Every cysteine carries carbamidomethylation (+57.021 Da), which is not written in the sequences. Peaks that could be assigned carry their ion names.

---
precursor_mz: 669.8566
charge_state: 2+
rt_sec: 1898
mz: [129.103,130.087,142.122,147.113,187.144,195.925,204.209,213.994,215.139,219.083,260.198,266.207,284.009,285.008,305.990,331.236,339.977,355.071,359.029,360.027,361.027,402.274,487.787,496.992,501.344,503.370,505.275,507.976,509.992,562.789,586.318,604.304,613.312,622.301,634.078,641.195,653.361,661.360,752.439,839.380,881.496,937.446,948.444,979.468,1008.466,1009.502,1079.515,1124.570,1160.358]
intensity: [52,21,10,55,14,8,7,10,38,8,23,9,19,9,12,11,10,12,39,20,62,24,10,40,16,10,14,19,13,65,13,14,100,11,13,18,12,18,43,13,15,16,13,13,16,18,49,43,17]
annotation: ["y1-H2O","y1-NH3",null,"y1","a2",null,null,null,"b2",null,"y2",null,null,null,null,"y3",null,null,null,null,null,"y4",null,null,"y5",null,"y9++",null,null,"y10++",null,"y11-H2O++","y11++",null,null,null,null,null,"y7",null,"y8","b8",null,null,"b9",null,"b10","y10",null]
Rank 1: ITDQEHNVAALK
Confidence: 99%
Modified residues: none | Precursor mass error: +3.5 ppm | Protein: Tektin-4 (TEKT4, Q8WW24) | Residues: 317-328 | Species: Homo sapiens | Observed mass: 1337.699 Da

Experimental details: Origin (species): Homo sapiens. Fragmented using HCD.